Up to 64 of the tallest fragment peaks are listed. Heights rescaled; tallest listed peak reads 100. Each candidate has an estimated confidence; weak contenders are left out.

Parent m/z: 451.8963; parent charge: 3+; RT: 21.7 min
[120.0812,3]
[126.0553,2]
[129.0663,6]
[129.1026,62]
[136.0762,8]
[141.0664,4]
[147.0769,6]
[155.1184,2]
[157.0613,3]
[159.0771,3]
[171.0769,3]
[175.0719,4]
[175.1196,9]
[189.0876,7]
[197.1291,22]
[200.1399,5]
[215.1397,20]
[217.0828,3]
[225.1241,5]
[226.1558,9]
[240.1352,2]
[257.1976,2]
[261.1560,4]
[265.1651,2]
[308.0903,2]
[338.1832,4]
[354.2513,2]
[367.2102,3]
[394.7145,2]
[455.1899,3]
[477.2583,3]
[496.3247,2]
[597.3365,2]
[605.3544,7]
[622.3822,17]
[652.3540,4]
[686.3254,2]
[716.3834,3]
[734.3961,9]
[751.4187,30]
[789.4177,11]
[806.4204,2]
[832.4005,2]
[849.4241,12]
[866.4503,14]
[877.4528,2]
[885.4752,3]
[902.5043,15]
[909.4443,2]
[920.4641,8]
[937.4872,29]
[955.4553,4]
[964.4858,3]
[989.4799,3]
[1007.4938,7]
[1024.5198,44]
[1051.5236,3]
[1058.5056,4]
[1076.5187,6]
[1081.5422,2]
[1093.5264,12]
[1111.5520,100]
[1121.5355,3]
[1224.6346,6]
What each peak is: y1 at 175.1196; y2 at 338.1832; y4 at 622.3822; y5 at 751.4187; y6 at 866.4503; y7 at 937.4872; y8 at 1024.5198; y9 at 1111.5520; y10 at 1224.6346; y3-NH3 at 477.2583; y4-NH3 at 605.3544; y5-NH3 at 734.3961; y5-H2O²⁺ at 367.2102; y6-NH3 at 849.4241; y7-NH3 at 920.4641; y8-NH3 at 1007.4938; b2-H2O at 225.1241; a2 at 215.1397; internal SA-H2O at 141.0664; internal SS-CO at 147.0769; internal SS-H2O at 157.0613; internal SA at 159.0771; internal SS at 175.0719; Imm-Y at 136.0762
What it could be: {"ELSSADEKRYR": 0.99}
Modified residues: none
Molecular formula: C56H92N18O21
Theoretical neutral mass: 1352.6684 Da
Mass error: -1.0 ppm
Backbone bonds with an ion: 9 of 10
Source protein: Regulator of nonsense transcripts 1 (UPF1, Q92900)
Position in protein: 597-607
Taxon: Homo sapiens

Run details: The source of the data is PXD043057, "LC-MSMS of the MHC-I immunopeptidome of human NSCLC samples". Species sampled: Homo sapiens. The sample: material: lung tumor tissue; clinical group: non-small cell lung carcinoma; extract: MHC class I immunoprecipitation (W6/32), eluted peptides. Keep in mind that nobody digested this sample with a protease before measuring it. The instrument used was orbitrap.